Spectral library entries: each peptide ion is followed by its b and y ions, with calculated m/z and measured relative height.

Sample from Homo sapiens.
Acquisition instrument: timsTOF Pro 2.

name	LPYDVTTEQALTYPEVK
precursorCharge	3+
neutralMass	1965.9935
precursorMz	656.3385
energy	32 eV
                  m/z    Relative intensity                 label
              246.181                  0.19                    y2
              425.239                  0.63                 y7^2+
              460.758                  0.20                 y8^2+
              472.277                  0.45                    y4
              489.234                  0.25                    b4
              524.787                  0.17                 y9^2+
              588.303                  0.19                    b5
              589.309                  0.27                y10^2+
              635.340                  0.52                    y5
              689.350                  0.32                    b6
              690.356                  0.07                y12^2+
              736.388                  1.00                    y6
              790.398                  0.23                    b7
              797.404                  0.03                y14^2+
              849.472                  0.77                    y7
              919.441                  0.16                    b8
              920.509                  0.60                    y8
             1047.499                  0.29                    b9
             1048.567                  0.20                    y9
             1118.536                  0.15                   b10
END

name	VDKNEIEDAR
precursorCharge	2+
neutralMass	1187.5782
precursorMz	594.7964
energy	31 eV
                  m/z    Relative intensity                 label
              246.156                  0.47                    y2
              361.183                  0.25                    y3
              490.226                  0.63                    y4
              586.283                  1.00                    b5
              603.310                  0.30                    y5
              699.367                  0.11                    b6
              732.352                  0.36                    y6
              828.410                  0.33                    b7
              846.395                  0.57                    y7
              943.437                  0.13                    b8
              974.490                  0.25                    y8
             1014.474                  0.25                    b9
END

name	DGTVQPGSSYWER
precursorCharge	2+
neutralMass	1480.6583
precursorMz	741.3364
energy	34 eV
                  m/z    Relative intensity                 label
              274.103                  0.28                    b3
              304.162                  0.44                    y2
              373.172                  0.20                    b4
              490.241                  0.13                    y3
              501.230                  0.37                    b5
              598.283                  0.07                    b6
              653.304                  0.13                    y4
              655.305                  0.21                    b7
              740.336                  0.26                    y5
              742.337                  0.66                    b8
              827.368                  0.15                    y6
              829.369                  0.19                    b9
              884.390                  0.13                    y7
              981.442                  1.00                    y8
             1109.501                  0.26                    y9
             1208.569                  0.17                   y10
END

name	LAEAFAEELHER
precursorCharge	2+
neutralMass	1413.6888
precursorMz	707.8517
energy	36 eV
                  m/z    Relative intensity                 label
              304.162                  0.18                    y2
              314.171                  0.48                    b3
              385.208                  0.32                    b4
              441.220                  0.45                    y3
              532.277                  0.32                    b5
              554.305                  0.35                    y4
              603.314                  0.20                    b6
              683.347                  0.30                    y5
              732.356                  0.17                    b7
              812.390                  0.74                    y6
              861.399                  0.37                    b8
              883.427                  1.00                    y7
              974.483                  0.11                    b9
             1030.495                  0.43                    y8
             1101.532                  0.29                    y9
             1111.542                  0.21                   b10
             1230.575                  0.30                   y10
             1240.584                  0.17                   b11
             1301.612                  0.10                   y11
END

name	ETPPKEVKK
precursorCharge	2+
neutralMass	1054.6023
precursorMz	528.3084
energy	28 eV
                  m/z    Relative intensity                 label
              231.098                  0.43                    b2
              503.319                  0.13                    y4
              631.414                  0.42                    y5
              682.341                  0.23                    b6
              728.466                  0.88                    y6
              781.409                  0.39                    b7
              825.519                  1.00                    y7
              909.504                  0.70                    b8
END

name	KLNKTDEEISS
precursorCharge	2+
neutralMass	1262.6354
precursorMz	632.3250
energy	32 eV
                  m/z    Relative intensity                 label
              242.186                  0.38                    b2
              306.166                  0.12                    y3
              356.229                  0.28                    b3
              435.209                  0.14                    y4
              484.324                  0.19                    b4
              564.251                  0.15                    y5
              585.372                  0.13                    b5
              679.278                  0.07                    y6
              700.399                  0.15                    b6
              780.326                  0.03                    y7
              829.441                  0.18                    b7
              908.421                  0.12                    y8
              958.484                  0.69                    b8
             1022.464                  0.42                    y9
             1071.568                  1.00                    b9
             1135.548                  0.15                   y10
             1158.600                  0.14                   b10
END

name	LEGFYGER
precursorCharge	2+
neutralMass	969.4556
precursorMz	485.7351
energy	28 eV
                  m/z    Relative intensity                 label
              243.134                  0.27                    b2
              300.155                  0.11                    b3
              361.183                  0.20                    y3
              524.246                  0.32                    y4
              671.315                  0.16                    y5
              728.336                  1.00                    y6
              796.351                  0.08                    b7
              857.379                  0.63                    y7
END

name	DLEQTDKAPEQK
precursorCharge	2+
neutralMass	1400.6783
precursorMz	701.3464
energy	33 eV
                  m/z    Relative intensity                 label
              275.171                  1.00                    y2
              358.161                  0.69                    b3
              404.214                  0.88                    y3
              486.219                  0.93                    b4
              501.267                  0.82                    y4
              572.304                  0.57                    y5
              587.267                  0.29                    b5
              700.399                  0.73                    y6
              702.294                  0.10                    b6
              815.426                  0.24                    y7
              830.389                  0.53                    b7
              901.426                  0.89                    b8
              916.473                  0.51                    y8
             1044.532                  0.58                    y9
             1127.521                  0.44                   b10
             1173.575                  0.35                   y10
             1255.580                  0.48                   b11
END

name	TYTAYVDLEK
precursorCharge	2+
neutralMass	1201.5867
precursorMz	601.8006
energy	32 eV
                  m/z    Relative intensity                 label
              265.118                  0.24                    b2
              276.155                  0.16                    y2
              366.166                  0.07                    b3
              389.239                  0.13                    y3
              437.203                  0.12                    b4
              504.266                  0.19                    y4
              600.266                  0.09                    b5
              603.335                  0.09                    y5
              699.335                  0.06                    b6
              766.398                  0.26                    y6
              814.362                  0.07                    b7
              837.435                  0.36                    y7
              927.446                  0.10                    b8
              938.483                  1.00                    y8
             1101.546                  0.12                    y9
END

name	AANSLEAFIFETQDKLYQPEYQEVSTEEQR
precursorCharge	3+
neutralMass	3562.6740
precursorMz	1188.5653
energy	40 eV
                  m/z    Relative intensity                 label
              432.220                  0.35                    y3
              457.241                  0.27                    b5
              657.320                  0.25                    b7
              662.310                  0.32                    y5
              747.839                  0.71                y12^2+
              749.342                  0.51                    y6
              804.389                  0.40                    b8
              811.868                  0.37                y13^2+
              848.411                  0.26                    y7
              889.952                  0.32                b16^2+
              893.400                  1.00                y14^2+
              917.473                  0.32                    b9
              971.483                  0.43                b17^2+
              977.453                  0.36                    y8
             1035.513                  0.51                b18^2+
             1064.541                  0.16                   b10
             1071.503                  0.07                y17^2+
             1105.512                  0.08                    y9
             1148.560                  0.32                b20^2+
             1186.056                  0.28                y19^2+
             1193.584                  0.32                   b11
             1250.577                  0.40                y20^2+
             1294.121                  0.16                b22^2+
             1324.112                  0.32                y21^2+
             1380.654                  0.07                y22^2+
             1397.618                  0.16                   y11
             1408.177                  0.34                b24^2+
             1454.188                  0.40                y23^2+
             1494.671                  0.14                   y12
END

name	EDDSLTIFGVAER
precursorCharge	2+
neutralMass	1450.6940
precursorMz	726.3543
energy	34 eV
                  m/z    Relative intensity                 label
              304.162                  0.10                    y2
              360.104                  0.05                    b3
              375.199                  0.12                    y3
              447.136                  0.16                    b4
              474.267                  0.19                    y4
              531.289                  0.44                    y5
              560.220                  0.28                    b5
              661.268                  0.18                    b6
              678.357                  1.00                    y6
              774.352                  0.14                    b7
              791.441                  0.42                    y7
              892.489                  0.58                    y8
              921.420                  0.08                    b8
              978.441                  0.04                    b9
             1005.573                  0.18                    y9
             1077.510                  0.10                   b10
             1092.605                  0.10                   y10
             1148.547                  0.02                   b11
             1207.632                  0.08                   y11
END

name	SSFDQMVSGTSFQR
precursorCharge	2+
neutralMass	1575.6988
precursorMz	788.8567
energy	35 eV
                  m/z    Relative intensity                 label
              565.225                  0.43                    b5
              695.347                  0.22                    y6
              696.266                  0.24                    b6
              782.379                  0.37                    y7
              795.334                  0.49                    b7
              881.448                  1.00                    y8
             1012.488                  0.36                    y9
             1140.547                  0.18                   y10
             1255.574                  0.29                   y11
END

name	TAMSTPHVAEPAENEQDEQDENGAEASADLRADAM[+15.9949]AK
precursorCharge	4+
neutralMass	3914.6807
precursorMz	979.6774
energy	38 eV
                  m/z    Relative intensity                 label
              304.133                  0.27                    b3
              446.239                  0.57                 y8^2+
              539.271                  0.30                y10^2+
              561.766                  0.72                b11^2+
              597.285                  0.50                b12^2+
              661.806                  0.51                b13^2+
              718.346                  0.07                y14^2+
              718.827                  0.29                b14^2+
              726.324                  0.09                    b7
              746.857                  0.20                y15^2+
              783.349                  0.77                b15^2+
              803.878                  0.37                y16^2+
              825.392                  0.23                    b8
              847.378                  0.35                b16^2+
              868.399                  0.47                y17^2+
              896.429                  0.32                    b9
              904.891                  0.57                b17^2+
              925.913                  0.30                y18^2+
              969.413                  1.00                b18^2+
              989.942                  0.37                y19^2+
             1025.472                  0.38                   b10
             1033.442                  0.27                b19^2+
             1054.464                  0.63                y20^2+
             1111.977                  0.23                y21^2+
             1176.006                  0.38                y22^2+
             1193.562                  0.23                   b12
             1212.498                  0.40                b22^2+
             1241.009                  0.22                b23^2+
             1297.549                  0.37                y24^2+
END